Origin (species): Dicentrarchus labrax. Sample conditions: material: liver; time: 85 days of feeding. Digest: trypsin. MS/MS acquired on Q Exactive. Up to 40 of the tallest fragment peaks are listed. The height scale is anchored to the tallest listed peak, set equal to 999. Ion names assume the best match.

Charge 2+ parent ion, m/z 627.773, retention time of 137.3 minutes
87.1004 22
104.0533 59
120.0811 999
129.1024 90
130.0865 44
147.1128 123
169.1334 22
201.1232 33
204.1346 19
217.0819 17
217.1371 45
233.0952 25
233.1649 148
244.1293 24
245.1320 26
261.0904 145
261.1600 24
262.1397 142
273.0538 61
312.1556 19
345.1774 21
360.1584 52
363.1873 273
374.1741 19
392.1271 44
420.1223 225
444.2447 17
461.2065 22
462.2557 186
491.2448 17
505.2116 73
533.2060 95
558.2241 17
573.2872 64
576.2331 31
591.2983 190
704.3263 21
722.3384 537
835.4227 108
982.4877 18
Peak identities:
- 147.1128: y1+
- 262.1397: y2+
- 363.1873: y3+
- 462.2557: y4+
- 591.2983: y5+
- 722.3384: y6+
- 835.4227: y7+
- 982.4877: y8+
- 273.0538: b2+
- 420.1223: b3+
- 533.2060: b4+
- 129.1024: y1-H2O+
- 130.0865: y1-NH3+
- 244.1293: y2-H2O+
- 345.1774: y3-H2O+
- 444.2447: y4-H2O+
- 573.2872: y5-H2O+
- 704.3263: y6-H2O+
- 392.1271: a3+
- 505.2116: a4+
- 201.1232: internal-VT
- 217.0819: internal-TD
- 217.1371: internal-IM-CO
- 233.0952: internal-ME-CO
- 233.1649: internal-FI-CO
- 245.1320: internal-IM
- 261.0904: internal-ME
- 261.1600: internal-FI
- 360.1584: internal-MEV
- 374.1741: internal-IME
- 461.2065: internal-MEVT
- 104.0533: imm. M
- 120.0811: imm. F
Candidate: C[+39.9949]EFIMEVTDK
Probability correct: 75%
Could also be: nothing close
Precursor neutral mass: 1253.531 Da